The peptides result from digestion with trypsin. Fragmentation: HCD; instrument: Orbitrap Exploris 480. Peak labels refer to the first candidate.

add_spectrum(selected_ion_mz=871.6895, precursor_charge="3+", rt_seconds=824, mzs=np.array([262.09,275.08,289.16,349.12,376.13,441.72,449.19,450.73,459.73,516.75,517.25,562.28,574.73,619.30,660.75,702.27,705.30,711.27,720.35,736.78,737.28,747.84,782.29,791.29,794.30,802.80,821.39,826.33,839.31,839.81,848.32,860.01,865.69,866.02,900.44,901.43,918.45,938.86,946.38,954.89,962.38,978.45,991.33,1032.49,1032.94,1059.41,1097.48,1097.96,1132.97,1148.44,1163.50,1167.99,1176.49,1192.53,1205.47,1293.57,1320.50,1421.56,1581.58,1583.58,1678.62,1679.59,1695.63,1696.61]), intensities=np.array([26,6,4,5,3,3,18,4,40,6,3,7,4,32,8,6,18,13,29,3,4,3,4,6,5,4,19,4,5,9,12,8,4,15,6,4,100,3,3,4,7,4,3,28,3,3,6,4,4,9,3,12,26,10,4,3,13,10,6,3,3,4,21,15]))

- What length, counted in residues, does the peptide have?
  Residue count: 23.

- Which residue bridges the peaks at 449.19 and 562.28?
  A difference of 113.09 is observed; it matches leucine or isoleucine (L/I), residue mass 113.08.

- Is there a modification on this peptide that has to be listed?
  Yes. What should be reported: carbamidomethylation on C2, carbamidomethylation on C8, carbamidomethylation on C14 and carbamidomethylation on C21.

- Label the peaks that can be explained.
  y2 +NR 289.16; y3 +C[+57.0215] 449.19; y4 +L 562.28; y5 +G 619.30; y6 +T 720.35; y7 +T 821.39; y8 +P 918.45; y8++ 459.73; y9 +N 1032.49; y9++ 516.75; y10 +C[+57.0215] 1192.53; y11 +T 1293.57; y15++ 826.33; y17++ +PC[+57.0215] 954.89; y18++ +R 1032.94; y20++ +AE 1132.97; y21++ +S 1176.49; b2 +TC[+57.0215] 262.09; b3 +S 349.12; b6 +AER 705.30; b8 +PC[+57.0215] 962.38; b10 +GE 1148.44; b10++ 574.73; b11 +G 1205.47; b12 +D 1320.50; b12++ 660.75; b13 +T 1421.56; b13++ 711.27; b14 +C[+57.0215] 1581.58; b14++ 791.29; b15 +N 1695.63; b15++ 848.32; y8-H2O 900.44; y8-NH3 901.43; y8-H2O++ 450.73; y17-NH3++ 946.38; y21-NH3++ 1167.99; b13-H2O++ 702.27; b14-H2O++ 782.29; b15-H2O++ 839.31; b15-NH3++ 839.81; b17-NH3++ 938.86; p-H2O+++ 865.69; p-NH3+++ 866.02; int(C[+57.0215]N) 275.08; int(TC[+57.0215]N) 376.13

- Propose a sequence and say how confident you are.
  TC[+57.0215]SAERPC[+57.0215]GEGDTC[+57.0215]NPTTGLC[+57.0215]NR
Est. probability: 99%
Alternatives: none found

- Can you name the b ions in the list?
  b2, b3, b6, b8, b10, b11, b12, b13, b14 and b15.

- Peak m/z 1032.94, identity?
  m/z 1032.94 is identified as y18++, representing the last 18 residues (RPCGEGDTCNPTTGLCNR), charge 2+.